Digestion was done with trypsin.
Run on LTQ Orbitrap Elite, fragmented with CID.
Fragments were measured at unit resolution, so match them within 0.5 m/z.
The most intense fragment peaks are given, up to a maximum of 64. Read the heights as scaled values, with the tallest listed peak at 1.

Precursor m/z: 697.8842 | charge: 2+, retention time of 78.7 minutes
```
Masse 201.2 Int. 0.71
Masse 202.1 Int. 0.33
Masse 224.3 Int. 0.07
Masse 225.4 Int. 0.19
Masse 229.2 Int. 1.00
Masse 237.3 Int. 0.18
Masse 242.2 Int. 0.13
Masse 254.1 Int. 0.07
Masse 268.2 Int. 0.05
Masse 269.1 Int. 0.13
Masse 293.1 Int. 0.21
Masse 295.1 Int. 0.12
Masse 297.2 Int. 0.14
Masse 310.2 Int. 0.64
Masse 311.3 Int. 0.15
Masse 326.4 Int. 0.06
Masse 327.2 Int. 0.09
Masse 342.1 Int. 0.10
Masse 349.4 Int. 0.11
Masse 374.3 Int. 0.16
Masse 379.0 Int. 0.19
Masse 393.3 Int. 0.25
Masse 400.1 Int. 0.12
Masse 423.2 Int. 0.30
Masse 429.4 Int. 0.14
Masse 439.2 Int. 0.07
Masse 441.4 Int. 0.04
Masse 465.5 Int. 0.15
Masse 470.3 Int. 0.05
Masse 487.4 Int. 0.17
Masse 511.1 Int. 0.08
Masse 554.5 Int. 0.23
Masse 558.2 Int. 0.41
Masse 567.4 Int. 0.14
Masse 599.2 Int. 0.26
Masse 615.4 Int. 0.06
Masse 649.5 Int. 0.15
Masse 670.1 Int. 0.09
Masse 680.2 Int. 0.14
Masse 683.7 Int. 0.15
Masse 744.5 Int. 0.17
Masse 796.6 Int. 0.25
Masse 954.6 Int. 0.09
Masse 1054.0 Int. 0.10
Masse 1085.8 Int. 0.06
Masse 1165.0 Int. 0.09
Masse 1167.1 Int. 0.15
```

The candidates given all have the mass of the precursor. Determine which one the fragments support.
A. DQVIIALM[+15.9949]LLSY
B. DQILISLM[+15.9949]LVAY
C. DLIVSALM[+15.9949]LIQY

Option: C; peptide: DLIVSALM[+15.9949]LIQY. Tally of matched b and y ions: 1 for A, 3 for B and 12 for C.

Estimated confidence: 99%
Ions assigned: b2 = 229.2; a2 = 201.2; y2 = 310.2; y3 = 423.2; b6 = 599.2; y6 = 796.6; y2-NH3 = 293.1; b3 = 342.1; y8 or b9-H2O = 954.6; b10 = 1085.8; b4 = 441.4